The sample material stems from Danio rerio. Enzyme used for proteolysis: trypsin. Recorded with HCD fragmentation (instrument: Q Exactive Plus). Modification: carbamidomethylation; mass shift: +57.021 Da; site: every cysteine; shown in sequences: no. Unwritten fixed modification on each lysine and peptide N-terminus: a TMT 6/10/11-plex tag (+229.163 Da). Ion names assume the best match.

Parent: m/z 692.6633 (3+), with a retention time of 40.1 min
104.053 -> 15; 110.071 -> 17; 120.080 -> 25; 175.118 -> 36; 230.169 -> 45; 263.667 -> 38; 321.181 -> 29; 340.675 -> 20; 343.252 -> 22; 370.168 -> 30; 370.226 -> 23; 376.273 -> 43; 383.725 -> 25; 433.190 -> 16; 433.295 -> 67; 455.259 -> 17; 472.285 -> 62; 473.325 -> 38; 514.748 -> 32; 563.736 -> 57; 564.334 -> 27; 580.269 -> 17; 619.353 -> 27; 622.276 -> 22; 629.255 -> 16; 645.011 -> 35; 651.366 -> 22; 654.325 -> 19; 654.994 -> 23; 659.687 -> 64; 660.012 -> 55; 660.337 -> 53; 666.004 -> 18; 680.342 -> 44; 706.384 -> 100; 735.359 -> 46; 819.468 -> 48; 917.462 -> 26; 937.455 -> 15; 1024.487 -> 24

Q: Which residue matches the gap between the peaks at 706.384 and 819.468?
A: Gap 113.084: leucine or isoleucine (L/I), residue mass 113.084.

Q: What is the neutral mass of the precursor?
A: 2074.968 Da [(m/z − 1.00728) × 3].

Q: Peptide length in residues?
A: The peptide has 16 residues.

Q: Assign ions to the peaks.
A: {"y1 +R": 175.118, "y4 +PLS": 472.285, "y5 +F": 619.353, "y6 +S": 706.384, "y7 +L": 819.468, "b4++": 370.168, "b8++": 563.736, "b9++ +M": 629.255, "y4-NH3": 455.259, "b3-H3PO4++": 263.667, "b4-H3PO4++": 321.181, "b6-H2O++": 433.190, "b8-H3PO4++": 514.748, "b9-H3PO4++": 580.269, "immonium M": 104.053, "immonium F": 120.080, "cleaved tag": 230.169}

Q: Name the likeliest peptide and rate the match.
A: RGT[+79.9663]DGSENMLSFPLSR (very high, 99%)

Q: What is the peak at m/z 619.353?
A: m/z 619.353 represents y5, namely the last 5 residues (FPLSR), charge 1+.

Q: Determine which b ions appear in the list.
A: b4, b8 and b9.

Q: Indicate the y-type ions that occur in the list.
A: y1, y4, y5, y6 and y7.